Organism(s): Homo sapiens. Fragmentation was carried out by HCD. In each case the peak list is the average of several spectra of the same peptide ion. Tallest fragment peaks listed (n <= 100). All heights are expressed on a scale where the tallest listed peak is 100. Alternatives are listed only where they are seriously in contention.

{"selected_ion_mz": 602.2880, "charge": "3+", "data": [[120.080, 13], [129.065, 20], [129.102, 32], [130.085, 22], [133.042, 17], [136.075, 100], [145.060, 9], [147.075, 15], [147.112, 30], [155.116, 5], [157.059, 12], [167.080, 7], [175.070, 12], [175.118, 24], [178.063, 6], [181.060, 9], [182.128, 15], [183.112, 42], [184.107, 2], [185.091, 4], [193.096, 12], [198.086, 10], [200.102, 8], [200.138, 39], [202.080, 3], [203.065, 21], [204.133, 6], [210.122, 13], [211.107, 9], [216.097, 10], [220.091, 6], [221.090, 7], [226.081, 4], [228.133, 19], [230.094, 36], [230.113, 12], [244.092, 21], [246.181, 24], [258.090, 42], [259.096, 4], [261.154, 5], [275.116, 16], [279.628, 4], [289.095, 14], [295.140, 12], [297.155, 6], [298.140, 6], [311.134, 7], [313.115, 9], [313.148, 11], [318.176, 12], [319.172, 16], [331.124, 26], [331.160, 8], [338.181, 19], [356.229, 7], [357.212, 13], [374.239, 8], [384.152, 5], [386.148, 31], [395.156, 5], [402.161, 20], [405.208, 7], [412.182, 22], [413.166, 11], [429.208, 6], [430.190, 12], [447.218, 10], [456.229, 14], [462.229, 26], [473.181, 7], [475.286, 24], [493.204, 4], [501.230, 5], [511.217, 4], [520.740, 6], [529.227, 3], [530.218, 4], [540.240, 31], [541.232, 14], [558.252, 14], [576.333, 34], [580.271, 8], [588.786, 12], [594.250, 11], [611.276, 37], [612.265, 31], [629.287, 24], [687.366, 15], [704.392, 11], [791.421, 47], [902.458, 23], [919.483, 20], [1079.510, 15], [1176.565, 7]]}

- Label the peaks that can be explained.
  129.102,y1-18
130.085,y1-17
133.042,imm C(cam)
147.112,y1
175.070,int(SD-28)
198.086,int(QS-18)
200.102,int(QA)
200.138,a2
203.065,int(SD)
210.122,b2-18
211.107,b2-17
216.097,int(QS)
228.133,b2
230.094,int(PC(cam)-28)
230.113,int(QT)
244.092,int(DQ)
246.181,y2
258.090,int(PC(cam))
259.096,int(PC(cam))+i
289.095,int(C(cam)Q)
297.155,b3-18
298.140,b3-17
313.115,int(SDQ-18)
313.148,int(QTT-18)
331.124,int(SDQ)
331.160,int(QTT)
356.229,y3-18
357.212,y3-17
374.239,y3
386.148,int(PC(cam)Q)
402.161,int(SDQA)
412.182,b4-18
413.166,b4-17
430.190,b4
473.181,int(PC(cam)QS)
475.286,y4
558.252,b5
576.333,y5
580.271,y10-17(2+)
588.786,y10(2+)
611.276,b6-18
612.265,b6-17
629.287,b6
687.366,y6-17
704.392,y6
791.421,y7
902.458,y8-17
919.483,y8
1079.510,y9
1176.565,y10

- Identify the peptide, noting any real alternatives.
  QVSDQAPC(cam)QSQTTQVK (99%)

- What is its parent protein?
  Keratinocyte proline-rich protein (KPRP, Q5T749), residues 58 to 73.

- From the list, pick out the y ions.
  y1, y2, y3, y4, y5, y6, y7, y8, y9 and y10.

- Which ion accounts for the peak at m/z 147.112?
  The peak at m/z 147.112 is y1: the last residue (K), charge 1+.

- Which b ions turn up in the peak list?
  b2, b4, b5 and b6.